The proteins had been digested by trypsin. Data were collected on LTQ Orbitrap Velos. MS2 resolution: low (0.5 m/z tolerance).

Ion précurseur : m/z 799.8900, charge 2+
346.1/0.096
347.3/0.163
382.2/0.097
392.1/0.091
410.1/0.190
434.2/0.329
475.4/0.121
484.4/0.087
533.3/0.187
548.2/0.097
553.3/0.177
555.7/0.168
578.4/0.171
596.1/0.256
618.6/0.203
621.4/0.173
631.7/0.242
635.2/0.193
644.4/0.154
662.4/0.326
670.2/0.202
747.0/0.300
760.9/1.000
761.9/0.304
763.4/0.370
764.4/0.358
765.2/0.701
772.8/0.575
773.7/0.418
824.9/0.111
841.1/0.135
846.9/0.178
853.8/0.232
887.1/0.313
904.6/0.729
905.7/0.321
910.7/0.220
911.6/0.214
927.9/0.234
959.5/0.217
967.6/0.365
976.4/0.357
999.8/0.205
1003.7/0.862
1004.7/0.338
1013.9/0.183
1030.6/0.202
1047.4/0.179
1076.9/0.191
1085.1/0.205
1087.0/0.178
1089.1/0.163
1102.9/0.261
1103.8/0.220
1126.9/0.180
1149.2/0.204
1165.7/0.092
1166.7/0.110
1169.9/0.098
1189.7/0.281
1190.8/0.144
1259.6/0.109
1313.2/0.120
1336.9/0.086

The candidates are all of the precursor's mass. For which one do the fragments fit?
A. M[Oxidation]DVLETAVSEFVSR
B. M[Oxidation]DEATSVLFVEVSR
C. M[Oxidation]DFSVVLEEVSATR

Answer: C, M[Oxidation]DFSVVLEEVSATR. Ion types: b and y; matched: 2 for A, 2 for B and 12 for C.

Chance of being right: 0.99
Fragment assignments:
y3: 347.3
a3: 382.2
b3-H2O: 392.1
b3: 410.1
y4: 434.2
y5: 533.3
b5-H2O: 578.4
b5: 596.1
y6-H2O: 644.4
y6: 662.4
y8: 904.6
y8 13C: 905.7
y9: 1003.7
y9 13C: 1004.7
y10: 1102.9
y10 13C: 1103.8
b10: 1165.7
y11: 1189.7
y11 13C: 1190.8
y12: 1336.9